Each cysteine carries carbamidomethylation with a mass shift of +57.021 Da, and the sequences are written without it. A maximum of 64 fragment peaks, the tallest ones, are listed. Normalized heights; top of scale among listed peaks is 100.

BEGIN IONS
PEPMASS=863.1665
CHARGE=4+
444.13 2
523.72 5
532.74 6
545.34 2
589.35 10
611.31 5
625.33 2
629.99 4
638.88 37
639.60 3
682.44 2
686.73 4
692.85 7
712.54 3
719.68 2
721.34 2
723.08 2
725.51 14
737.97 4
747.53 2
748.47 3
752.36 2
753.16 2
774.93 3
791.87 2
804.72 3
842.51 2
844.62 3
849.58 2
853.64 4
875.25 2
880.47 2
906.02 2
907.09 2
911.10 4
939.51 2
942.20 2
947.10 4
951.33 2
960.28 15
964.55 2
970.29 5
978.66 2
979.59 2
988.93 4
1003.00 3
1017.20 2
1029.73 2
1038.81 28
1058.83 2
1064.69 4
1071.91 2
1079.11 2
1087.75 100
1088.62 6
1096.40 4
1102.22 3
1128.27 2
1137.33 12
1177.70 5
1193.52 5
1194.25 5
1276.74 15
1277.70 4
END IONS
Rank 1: VVEHEAAQSLIVPTGPVTEPGAAGAEEAQS(ph)PEAK - 0.85
Mods: phosphorylation on S30
Chemical formula: C145H234N39O56P
Cleavages seen: 5 of 33
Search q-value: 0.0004
Precursor neutral mass: 3448.637 Da
Order taken from the database: V1-L10, P13-G15, P16-Q29, S30-K34
Peak identities:
611.31 y5
960.28 y19(2+)
1087.75 y22(2+) +PTG
1137.33 y23(2+) +V
1193.52 y24(2+) +I
1064.69 b10
1177.70 b11 +I
589.35 b11(2+)
1276.74 b12 +V
638.88 b12(2+)
721.34 y6-18
712.54 y7-98
911.10 y19-98(2+)
1038.81 y22-98(2+) or y21(2+)
1277.70 b12 M+1

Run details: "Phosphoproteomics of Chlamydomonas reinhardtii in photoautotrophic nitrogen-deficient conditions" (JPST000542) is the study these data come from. Sample conditions: organism: Chlamydomonas reinhardtii; material: cells; genotype: tar1-1 mutant; medium: photoautotrophic, nitrogen-deficient, air with 5% CO2. Cleavage enzyme: trypsin. Instrument | LTQ Orbitrap. The fragment scans are low resolution (about ±0.5 m/z).